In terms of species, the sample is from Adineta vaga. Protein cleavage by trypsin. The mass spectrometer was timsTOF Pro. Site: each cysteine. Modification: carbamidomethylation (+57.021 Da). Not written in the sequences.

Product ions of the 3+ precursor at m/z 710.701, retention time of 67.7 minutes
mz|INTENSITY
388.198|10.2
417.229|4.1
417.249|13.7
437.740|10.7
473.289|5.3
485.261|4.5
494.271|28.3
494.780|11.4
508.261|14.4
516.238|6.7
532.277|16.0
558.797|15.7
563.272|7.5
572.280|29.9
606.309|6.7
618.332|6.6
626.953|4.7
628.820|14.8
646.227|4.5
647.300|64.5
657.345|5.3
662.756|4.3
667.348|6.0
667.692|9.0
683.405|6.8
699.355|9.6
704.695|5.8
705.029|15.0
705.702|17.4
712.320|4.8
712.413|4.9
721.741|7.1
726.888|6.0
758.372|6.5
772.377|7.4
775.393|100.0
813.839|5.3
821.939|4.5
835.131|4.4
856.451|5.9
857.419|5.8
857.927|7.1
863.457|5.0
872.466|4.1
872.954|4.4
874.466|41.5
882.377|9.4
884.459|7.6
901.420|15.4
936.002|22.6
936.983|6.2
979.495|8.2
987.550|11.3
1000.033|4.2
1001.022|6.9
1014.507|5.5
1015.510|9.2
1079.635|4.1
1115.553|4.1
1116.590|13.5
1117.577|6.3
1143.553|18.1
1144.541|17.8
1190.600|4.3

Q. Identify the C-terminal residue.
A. Arginine, R.

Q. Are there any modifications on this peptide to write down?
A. No, there is none to report.

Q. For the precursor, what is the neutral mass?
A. The value is 2129.081 Da, the product of (m/z − 1.00728) and 3.

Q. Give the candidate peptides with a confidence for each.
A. MQQLRDELELVKDDLER - 0.99

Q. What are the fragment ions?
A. 388.20: y6 2+, 417.25: y3, 437.74: y7 2+, 485.26: internal ELEL, 494.27: y8 2+, 532.28: y4, 558.80: y9 2+, 563.27: b9-H2O 2+, 572.28: b9 2+, 628.82: b10 2+, 647.30: y5, 657.35: b5, 704.70: precursor-H2O 3+, 705.03: precursor-NH3 3+, 758.37: y6-NH3, 772.38: b6, 775.39: y6, 856.45: y7-H2O, 857.42: b14 2+, 857.93: b14 2+ iso1, 863.46: y14-NH3 2+, 874.47: y7, 901.42: b7, 936.00: y15 2+, 987.55: y8, 1000.03: y16 2+, 1014.51: b8, 1115.55: a9, 1116.59: y9, 1143.55: b9

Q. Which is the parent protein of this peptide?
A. Tropomyosin (EDS130_LOCUS19065, A0A814MSA9, Adineta ricciae), residues 39 to 55.

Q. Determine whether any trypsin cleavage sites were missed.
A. 2, C-terminal to R5 and K12.

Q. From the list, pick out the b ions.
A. b5, b6, b7, b8, b9, b10 and b14.

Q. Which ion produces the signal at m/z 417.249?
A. m/z 417.249 represents y3, namely the last 3 residues (LER), charge 1+.